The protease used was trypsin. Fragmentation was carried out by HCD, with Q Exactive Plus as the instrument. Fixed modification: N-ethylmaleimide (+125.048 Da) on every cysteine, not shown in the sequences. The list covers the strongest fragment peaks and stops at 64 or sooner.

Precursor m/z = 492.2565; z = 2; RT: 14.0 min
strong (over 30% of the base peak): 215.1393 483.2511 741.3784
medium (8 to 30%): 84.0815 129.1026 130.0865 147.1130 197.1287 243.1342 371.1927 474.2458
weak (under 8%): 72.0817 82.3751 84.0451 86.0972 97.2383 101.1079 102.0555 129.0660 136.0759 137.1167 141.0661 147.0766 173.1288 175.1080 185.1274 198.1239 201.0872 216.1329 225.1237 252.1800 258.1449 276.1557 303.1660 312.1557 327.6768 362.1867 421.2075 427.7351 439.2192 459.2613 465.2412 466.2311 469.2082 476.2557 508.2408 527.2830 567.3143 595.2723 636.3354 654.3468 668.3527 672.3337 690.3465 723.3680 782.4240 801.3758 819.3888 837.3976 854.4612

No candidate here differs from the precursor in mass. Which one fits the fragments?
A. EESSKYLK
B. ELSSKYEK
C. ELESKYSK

B, that is, ELSSKYEK.

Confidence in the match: 0.99
What each peak is: 147.11 (y1); 276.16 (y2); 439.22 (y3); 567.31 (y4); 654.35 (y5); 327.68 (y5++); 741.38 (y6); 371.19 (y6++); 854.46 (y7); 427.74 (y7++); 243.13 (b2); 837.40 (b7); 129.10 (y1-H2O); 130.09 (y1-NH3); 258.14 (y2-H2O); 421.21 (y3-H2O); 636.34 (y5-H2O); 723.37 (y6-H2O); 362.19 (y6-H2O++); 225.12 (b2-H2O); 312.16 (b3-H2O); 527.28 (b5-H2O); 690.35 (b6-H2O); 819.39 (b7-H2O); 102.06 (a1); 215.14 (a2); 483.25 (prec-H2O++); 198.12 (internal SK-H2O); 216.13 (internal SK); 303.17 (internal SSK); 466.23 (internal SSKY); 508.24 (internal SKYE); 84.05 (immonium E-H2O); 84.08 (immonium K-NH3); 86.10 (immonium L/I); 101.11 (immonium K); 136.08 (immonium Y)